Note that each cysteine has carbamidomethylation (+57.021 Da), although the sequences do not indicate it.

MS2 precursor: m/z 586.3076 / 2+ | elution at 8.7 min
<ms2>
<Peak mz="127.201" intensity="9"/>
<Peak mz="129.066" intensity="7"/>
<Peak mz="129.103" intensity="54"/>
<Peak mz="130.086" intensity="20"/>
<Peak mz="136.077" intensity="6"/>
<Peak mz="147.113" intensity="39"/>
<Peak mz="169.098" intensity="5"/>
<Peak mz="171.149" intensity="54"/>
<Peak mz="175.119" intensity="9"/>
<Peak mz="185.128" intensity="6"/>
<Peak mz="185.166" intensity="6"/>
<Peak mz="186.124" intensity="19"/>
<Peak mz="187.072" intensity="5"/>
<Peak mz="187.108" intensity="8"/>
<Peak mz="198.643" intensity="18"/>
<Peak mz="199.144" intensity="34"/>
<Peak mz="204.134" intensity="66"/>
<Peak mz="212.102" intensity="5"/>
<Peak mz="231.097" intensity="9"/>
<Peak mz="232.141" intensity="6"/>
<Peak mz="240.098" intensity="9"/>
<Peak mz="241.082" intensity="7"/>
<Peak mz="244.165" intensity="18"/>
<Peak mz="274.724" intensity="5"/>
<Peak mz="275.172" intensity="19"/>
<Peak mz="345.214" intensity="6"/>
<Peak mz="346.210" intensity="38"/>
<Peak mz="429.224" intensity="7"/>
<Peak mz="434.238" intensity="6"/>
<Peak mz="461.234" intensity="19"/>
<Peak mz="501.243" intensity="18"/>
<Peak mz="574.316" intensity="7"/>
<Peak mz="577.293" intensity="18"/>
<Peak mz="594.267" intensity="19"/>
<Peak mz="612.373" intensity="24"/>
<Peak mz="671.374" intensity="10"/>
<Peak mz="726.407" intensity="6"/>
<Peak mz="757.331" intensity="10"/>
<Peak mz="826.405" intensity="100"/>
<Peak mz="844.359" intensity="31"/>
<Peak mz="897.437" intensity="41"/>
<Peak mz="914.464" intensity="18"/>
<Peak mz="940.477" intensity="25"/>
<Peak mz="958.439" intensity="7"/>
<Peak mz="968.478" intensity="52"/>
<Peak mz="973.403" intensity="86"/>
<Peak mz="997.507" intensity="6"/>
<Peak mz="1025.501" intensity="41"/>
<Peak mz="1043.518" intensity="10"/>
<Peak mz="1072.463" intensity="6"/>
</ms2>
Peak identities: 147.113 -> y1, 204.134 -> y2, 275.172 -> y3, 346.210 -> y4, 461.234 -> y5, 574.316 -> y6, 671.374 -> y7, 501.243 -> b4, 826.405 -> b7, 897.437 -> b8, 968.478 -> b9, 1025.501 -> b10, 129.103 -> y1-H2O, 130.086 -> y1-NH3, 186.124 -> y2-H2O, 187.108 -> y2-NH3, 997.507 -> a10, 577.293 -> parent-H2O^2+, 129.066 -> int AG, 187.072 -> int DA
Proposed peptide: [Acetyl]-SSQRPIDAAGK [very strong]
Calculated monoisotopic mass: 1170.5993 Da | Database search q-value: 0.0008 | Order taken from the database: S1-R4

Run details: Digestion: trypsin. Fragmentation used: HCD.